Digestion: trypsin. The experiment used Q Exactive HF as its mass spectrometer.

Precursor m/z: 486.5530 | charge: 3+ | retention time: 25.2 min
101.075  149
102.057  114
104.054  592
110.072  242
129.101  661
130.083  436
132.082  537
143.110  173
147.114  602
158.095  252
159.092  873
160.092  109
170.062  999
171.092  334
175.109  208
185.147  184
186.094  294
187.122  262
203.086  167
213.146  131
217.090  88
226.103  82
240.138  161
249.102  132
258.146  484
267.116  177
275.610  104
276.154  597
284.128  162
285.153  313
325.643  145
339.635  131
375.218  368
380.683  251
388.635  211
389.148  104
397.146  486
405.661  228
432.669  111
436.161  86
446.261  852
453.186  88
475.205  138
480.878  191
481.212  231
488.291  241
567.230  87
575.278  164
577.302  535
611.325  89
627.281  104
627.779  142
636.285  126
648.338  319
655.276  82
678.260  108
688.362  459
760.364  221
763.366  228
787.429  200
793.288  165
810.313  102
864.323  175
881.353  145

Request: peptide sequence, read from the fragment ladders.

The precursor sits at m/z 486.5530 with charge 3+, so the neutral mass is 1456.637 Da.

From the C-terminus, the y series, with water plus one proton (19.018) as its origin:
y1 147.114: +128.096 = K
y2 276.154: +129.040 = E
y3 375.218: +99.064 = V
y4 446.261: +71.043 = A
y5 577.302: +131.041 = M
y6 648.338: +71.036 = A
y7 763.366: +115.028 = D
From the last y ion to the intact peptide (MH+): 694.28 = a gap (residues unknown)

With a proton (1.007) as the starting point, the b ladder from the N-terminus reads:
b? 453.186: +452.179 = a gap (residues unknown)
b? 567.230: +114.044 = N
b? 810.313: +243.083 = a gap, perhaps D + Q, or E + N, or G + W
b? 881.353: +71.040 = A

Across the two ladders, b 567.230 to the complement of y 763.366: 128.06 = Q

From these steps alone: <gap 452.179>NQDAMAVEK.

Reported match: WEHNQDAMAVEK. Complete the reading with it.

452.179 Da is WEH, whose residues add up to 452.181.
Total: 1456.641 Da calculated, 1456.637 Da from the precursor.

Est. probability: 99%
Matched peaks: 159.092 is imm. W, 446.261 is y4, 129.101 is y1-H2O, 147.114 is y1, 276.154 is y2, 104.054 is imm. M, 577.302 is y5, 397.146 is b6-NH3²⁺, 258.146 is y2-H2O, 375.218 is y3, 648.338 is y6, 110.072 is imm. H, 481.212 is p-NH3³⁺ iso1, 763.366 is y7, 405.661 is b6²⁺, 480.878 is p-NH3³⁺, 864.323 is b7-NH3, 203.086 is int(AM), 793.288 is b6-NH3, 881.353 is b7, 627.779 is y11-NH3²⁺, 339.635 is b5-NH3²⁺, 636.285 is y11²⁺, 432.669 is b7-NH3²⁺, 678.260 is b5-NH3, 389.148 is int(DAMA), 627.281 is y11-H2O²⁺, 275.610 is b4-NH3²⁺, 810.313 is b6, 453.186 is b3, 567.230 is b4